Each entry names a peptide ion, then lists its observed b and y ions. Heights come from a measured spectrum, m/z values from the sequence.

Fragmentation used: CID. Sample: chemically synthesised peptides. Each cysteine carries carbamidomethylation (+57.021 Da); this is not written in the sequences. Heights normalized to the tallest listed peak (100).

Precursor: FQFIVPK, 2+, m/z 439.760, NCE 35
<peaks>
x=732.408 intensity=5 id=b6
x=731.445 intensity=5 id=y6
x=635.355 intensity=12 id=b5
x=603.386 intensity=100 id=y5
x=536.287 intensity=7 id=b4
x=456.318 intensity=8 id=y4
x=423.203 intensity=10 id=b3
x=366.226 intensity=2 id=y6++
x=343.234 intensity=11 id=y3
x=276.134 intensity=47 id=b2
x=244.166 intensity=21 id=y2
x=147.113 intensity=3 id=y1
</peaks>

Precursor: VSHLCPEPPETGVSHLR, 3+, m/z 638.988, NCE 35
<peaks>
x=1403.662 intensity=1 id=b13
x=1318.675 intensity=1 id=y12
x=1304.594 intensity=1 id=b12
x=1221.622 intensity=1 id=y11
x=1146.525 intensity=4 id=b10
x=1092.580 intensity=5 id=y10
x=1017.482 intensity=1 id=b9
x=995.527 intensity=12 id=y9
x=920.429 intensity=3 id=b8
x=898.474 intensity=2 id=y8
x=870.922 intensity=4 id=b16++
x=823.377 intensity=35 id=b7
x=814.380 intensity=11 id=b15++
x=796.398 intensity=3 id=y14++
x=769.432 intensity=8 id=y7
x=745.851 intensity=2 id=b14++
x=739.856 intensity=23 id=y13++
x=702.335 intensity=4 id=b13++
x=694.334 intensity=1 id=b6
x=668.384 intensity=9 id=y6
x=659.841 intensity=13 id=y12++
x=652.801 intensity=4 id=b12++
x=624.290 intensity=7 id=b11++
x=611.315 intensity=14 id=y11++
x=597.281 intensity=18 id=b5
x=573.766 intensity=2 id=b10++
x=546.793 intensity=100 id=y10++
x=512.294 intensity=9 id=y4
x=509.245 intensity=3 id=b9++
x=498.267 intensity=6 id=y9++
x=460.718 intensity=4 id=b8++
x=437.251 intensity=6 id=b4
x=425.262 intensity=7 id=y3
x=412.192 intensity=4 id=b7++
x=385.219 intensity=6 id=y7++
x=347.671 intensity=1 id=b6++
x=334.696 intensity=3 id=y6++
x=324.167 intensity=6 id=b3
x=306.185 intensity=2 id=y5++
x=299.144 intensity=1 id=b5++
x=288.203 intensity=4 id=y2
x=256.651 intensity=1 id=y4++
x=219.129 intensity=1 id=b4++
x=213.135 intensity=1 id=y3++
x=187.108 intensity=1 id=b2
</peaks>

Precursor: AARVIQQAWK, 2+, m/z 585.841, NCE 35
<peaks>
x=1028.600 intensity=1 id=y8
x=1024.569 intensity=48 id=b9
x=872.499 intensity=7 id=y7
x=838.489 intensity=100 id=b8
x=773.430 intensity=6 id=y6
x=767.452 intensity=22 id=b7
x=660.346 intensity=7 id=y5
x=639.394 intensity=18 id=b6
x=550.322 intensity=2 id=y9++
x=532.288 intensity=7 id=y4
x=512.788 intensity=11 id=b9++
x=511.335 intensity=14 id=b5
x=419.748 intensity=7 id=b8++
x=404.229 intensity=11 id=y3
x=398.251 intensity=4 id=b4
x=387.219 intensity=1 id=y6++
x=384.230 intensity=6 id=b7++
x=333.192 intensity=25 id=y2
x=320.200 intensity=1 id=b6++
x=299.183 intensity=6 id=b3
x=256.171 intensity=1 id=b5++
</peaks>

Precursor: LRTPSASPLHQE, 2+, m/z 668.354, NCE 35
<peaks>
x=1188.648 intensity=1 id=b11
x=1066.516 intensity=6 id=y10
x=1060.590 intensity=34 id=b10
x=965.469 intensity=6 id=y9
x=923.531 intensity=44 id=b9
x=868.416 intensity=1 id=y8
x=810.447 intensity=1 id=b8
x=781.384 intensity=2 id=y7
x=713.394 intensity=27 id=b7
x=710.347 intensity=6 id=y6
x=626.362 intensity=12 id=b6
x=623.315 intensity=27 id=y5
x=594.828 intensity=100 id=b11++
x=555.325 intensity=6 id=b5
x=530.799 intensity=44 id=b10++
x=526.262 intensity=3 id=y4
x=483.238 intensity=1 id=y9++
x=468.293 intensity=1 id=b4
x=462.269 intensity=2 id=b9++
x=413.178 intensity=19 id=y3
x=405.727 intensity=2 id=b8++
x=391.196 intensity=3 id=y7++
x=371.240 intensity=21 id=b3
x=357.201 intensity=2 id=b7++
x=276.119 intensity=6 id=y2
x=270.192 intensity=4 id=b2
</peaks>

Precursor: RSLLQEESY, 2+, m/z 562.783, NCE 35
<peaks>
x=968.457 intensity=1 id=y8
x=943.484 intensity=84 id=b8
x=881.425 intensity=2 id=y7
x=856.452 intensity=100 id=b7
x=768.341 intensity=7 id=y6
x=727.410 intensity=31 id=b6
x=655.257 intensity=22 id=y5
x=598.367 intensity=60 id=b5
x=527.198 intensity=33 id=y4
x=472.246 intensity=53 id=b8++
x=470.309 intensity=37 id=b4
x=428.730 intensity=14 id=b7++
x=398.156 intensity=10 id=y3
x=364.208 intensity=2 id=b6++
x=357.224 intensity=9 id=b3
x=299.687 intensity=1 id=b5++
x=269.113 intensity=61 id=y2
x=244.140 intensity=3 id=b2
x=182.081 intensity=34 id=y1
</peaks>

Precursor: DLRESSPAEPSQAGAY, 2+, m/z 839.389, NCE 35
<peaks>
x=1496.698 intensity=1 id=b15
x=1449.661 intensity=1 id=y14
x=1425.661 intensity=1 id=b14
x=1368.639 intensity=4 id=b13
x=1297.602 intensity=6 id=b12
x=1293.559 intensity=2 id=y13
x=1169.543 intensity=3 id=b11
x=1164.517 intensity=1 id=y12
x=1082.511 intensity=1 id=b10
x=1077.485 intensity=5 id=y11
x=990.453 intensity=26 id=y10
x=985.458 intensity=100 id=b9
x=893.400 intensity=1 id=y9
x=856.416 intensity=10 id=b8
x=822.363 intensity=9 id=y8
x=785.379 intensity=1 id=b7
x=781.876 intensity=1 id=y15++
x=748.852 intensity=58 id=b15++
x=725.334 intensity=3 id=y14++
x=713.334 intensity=7 id=b14++
x=693.320 intensity=86 id=y7
x=688.326 intensity=27 id=b6
x=684.823 intensity=8 id=b13++
x=649.305 intensity=1 id=b12++
x=601.294 intensity=5 id=b5
x=596.267 intensity=1 id=y6
x=585.275 intensity=1 id=b11++
x=514.262 intensity=1 id=b4
x=509.235 intensity=1 id=y5
x=385.219 intensity=2 id=b3
x=381.177 intensity=2 id=y4
x=310.140 intensity=1 id=y3
x=253.118 intensity=1 id=y2
</peaks>

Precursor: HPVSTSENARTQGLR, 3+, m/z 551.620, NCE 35
<peaks>
x=1079.523 intensity=1 id=b10
x=1044.554 intensity=1 id=y9
x=923.422 intensity=1 id=b9
x=915.512 intensity=1 id=y8
x=852.385 intensity=1 id=b8
x=801.469 intensity=1 id=y7
x=758.397 intensity=100 id=y14++
x=739.871 intensity=3 id=b14++
x=738.342 intensity=1 id=b7
x=709.871 intensity=32 id=y13++
x=683.329 intensity=1 id=b13++
x=660.337 intensity=43 id=y12++
x=654.818 intensity=1 id=b12++
x=616.821 intensity=2 id=y11++
x=609.299 intensity=1 id=b6
x=574.331 intensity=1 id=y5
x=566.297 intensity=1 id=y10++
x=540.265 intensity=1 id=b10++
x=522.267 intensity=1 id=b5
x=473.283 intensity=1 id=y4
x=458.260 intensity=9 id=y8++
x=426.696 intensity=1 id=b8++
x=421.219 intensity=1 id=b4
x=401.238 intensity=1 id=y7++
x=365.720 intensity=1 id=y6++
x=345.224 intensity=1 id=y3
x=334.187 intensity=1 id=b3
x=305.153 intensity=1 id=b6++
x=288.203 intensity=1 id=y2
x=287.669 intensity=1 id=y5++
x=237.145 intensity=1 id=y4++
x=235.119 intensity=11 id=b2
x=211.113 intensity=1 id=b4++
x=175.119 intensity=1 id=y1
x=173.116 intensity=1 id=y3++
</peaks>